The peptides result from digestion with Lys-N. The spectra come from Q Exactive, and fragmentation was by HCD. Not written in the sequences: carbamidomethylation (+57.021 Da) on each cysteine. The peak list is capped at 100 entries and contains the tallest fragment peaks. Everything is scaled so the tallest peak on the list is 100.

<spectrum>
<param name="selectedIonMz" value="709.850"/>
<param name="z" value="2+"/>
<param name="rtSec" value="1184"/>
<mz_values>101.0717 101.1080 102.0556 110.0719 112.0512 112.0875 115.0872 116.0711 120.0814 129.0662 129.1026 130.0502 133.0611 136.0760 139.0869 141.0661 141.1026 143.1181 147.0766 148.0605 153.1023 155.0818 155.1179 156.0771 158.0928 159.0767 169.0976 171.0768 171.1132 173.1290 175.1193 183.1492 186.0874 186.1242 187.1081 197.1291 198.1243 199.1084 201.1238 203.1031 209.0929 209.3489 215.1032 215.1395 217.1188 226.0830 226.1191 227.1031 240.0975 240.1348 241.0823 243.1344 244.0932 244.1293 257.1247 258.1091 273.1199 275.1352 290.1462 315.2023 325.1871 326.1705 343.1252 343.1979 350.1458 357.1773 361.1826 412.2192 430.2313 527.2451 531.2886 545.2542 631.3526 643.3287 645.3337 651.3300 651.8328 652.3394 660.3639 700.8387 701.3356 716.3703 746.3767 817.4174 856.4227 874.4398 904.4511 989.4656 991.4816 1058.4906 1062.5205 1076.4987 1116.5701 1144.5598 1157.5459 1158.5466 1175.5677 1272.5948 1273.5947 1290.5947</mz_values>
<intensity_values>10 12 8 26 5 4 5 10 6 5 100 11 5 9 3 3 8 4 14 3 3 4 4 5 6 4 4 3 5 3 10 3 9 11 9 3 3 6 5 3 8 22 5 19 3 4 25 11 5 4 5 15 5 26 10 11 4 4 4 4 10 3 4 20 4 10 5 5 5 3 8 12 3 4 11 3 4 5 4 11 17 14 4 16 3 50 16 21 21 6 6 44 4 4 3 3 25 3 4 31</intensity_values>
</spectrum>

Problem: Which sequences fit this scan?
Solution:
1. KDVSDGTANGLARD - 0.99

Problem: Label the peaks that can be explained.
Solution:
a1+	101.1080
immonium R-NH3	112.0875
int(GT-H2O)	141.0661
int(GL-CO)	143.1181
int(AN-CO)	158.0928
int(GT)	159.0767
int(VS-H2O)	169.0976
int(GL)	171.1132
int(AN)	186.0874
int(VS)	187.1081
int(DV)	215.1032
b2-H2O+	226.1191
b2-NH3+	227.1031
b2+	244.1293
y2-NH3+	273.1199
y2+	290.1462
a3+	315.2023
b3-H2O+	325.1871
b3-NH3+	326.1705
b3+	343.1979
y3+	361.1826
b4-H2O+	412.2192
b4+	430.2313
b5-H2O+	527.2451
y5+	531.2886
b5+	545.2542
b13++	643.3287
y6+	645.3337
p-H2O++	700.8387
p-NH3++	701.3356
y7+	716.3703
y8+	817.4174
y9-H2O+	856.4227
y9+	874.4398
y10+	989.4656
y11+	1076.4987
y12-H2O+	1157.5459
y12-NH3+	1158.5466
y12+	1175.5677
y13+	1290.5947

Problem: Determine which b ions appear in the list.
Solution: b2, b3, b4, b5 and b13.

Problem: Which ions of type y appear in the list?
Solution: y2, y3, y5, y6, y7, y8, y9, y10, y11, y12 and y13.

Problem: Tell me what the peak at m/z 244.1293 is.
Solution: What appears at m/z 244.1293 is b2+, namely the first 2 residues (KD), charge 1+.

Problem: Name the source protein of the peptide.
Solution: Uncharacterized protein (BOX15_Mlig012873g1, A0A267FG70), residues 290 to 303; number of other genes with the same peptide: 3.